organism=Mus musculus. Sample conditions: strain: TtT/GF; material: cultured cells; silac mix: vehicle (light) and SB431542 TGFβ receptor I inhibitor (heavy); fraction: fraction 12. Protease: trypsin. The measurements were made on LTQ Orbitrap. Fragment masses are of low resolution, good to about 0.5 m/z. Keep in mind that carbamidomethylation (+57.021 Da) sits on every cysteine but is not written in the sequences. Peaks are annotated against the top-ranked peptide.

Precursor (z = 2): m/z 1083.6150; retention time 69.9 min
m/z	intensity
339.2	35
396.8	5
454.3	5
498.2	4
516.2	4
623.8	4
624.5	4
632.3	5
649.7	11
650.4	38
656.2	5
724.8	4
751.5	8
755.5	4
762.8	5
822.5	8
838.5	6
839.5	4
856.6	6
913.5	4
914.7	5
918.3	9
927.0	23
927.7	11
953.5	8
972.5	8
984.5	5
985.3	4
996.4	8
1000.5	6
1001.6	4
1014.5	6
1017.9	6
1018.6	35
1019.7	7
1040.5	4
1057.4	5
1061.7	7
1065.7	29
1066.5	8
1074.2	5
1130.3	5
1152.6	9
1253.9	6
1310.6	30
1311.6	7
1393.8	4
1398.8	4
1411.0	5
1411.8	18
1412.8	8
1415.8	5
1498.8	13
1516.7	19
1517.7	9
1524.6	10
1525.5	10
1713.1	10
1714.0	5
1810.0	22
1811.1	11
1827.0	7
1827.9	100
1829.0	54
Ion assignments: 339.2 y2 +WK(+6.02); 454.3 y3 +D; 650.4 y5 +PV; 751.5 y6 +T; 822.5 y7 +A; 1018.6 y9 +PV; 1152.6 y10 +K(+6.02); 1253.9 y11 +T; 1310.6 y12 +G; 1411.8 y13 +T; 927.0 y17++; 984.5 y18++ +D; 755.5 b7; 856.6 b8 +T; 913.5 b9 +G; 1014.5 b10 +T; 1415.8 b14; 1516.7 b15 +T; 1713.1 b17 +PV; 1827.9 b18 +D; 632.3 y5-H2O; 1000.5 y9-H2O; 1393.8 y13-H2O; 918.3 y17-H2O++; 624.5 b6-H2O; 838.5 b8-H2O; 996.4 b10-H2O; 1398.8 b14-NH3; 1498.8 b15-H2O; 1810.0 b18-H2O; 1019.7 y9 M+1; 1311.6 y12 M+1; 1412.8 y13 M+1; 1517.7 b15 M+1; 1714.0 b17 M+1; 1829.0 b18 M+1
Hits:
1) VVDSLQLTGTK(+6.02)PVATPVDWK(+6.02) [0.99]
Modifications: a heavy SILAC label on K11 and a heavy SILAC label on K20
Molecular formula: C86[13C]12H160N24O30
Theoretical neutral mass: 2165.2135 Da
Mass error: +0.9 ppm
Explained intensity: 73%
Bond coverage: 12 of 19
Protein's organism: Mus musculus
Precursor neutral mass: 2165.215 Da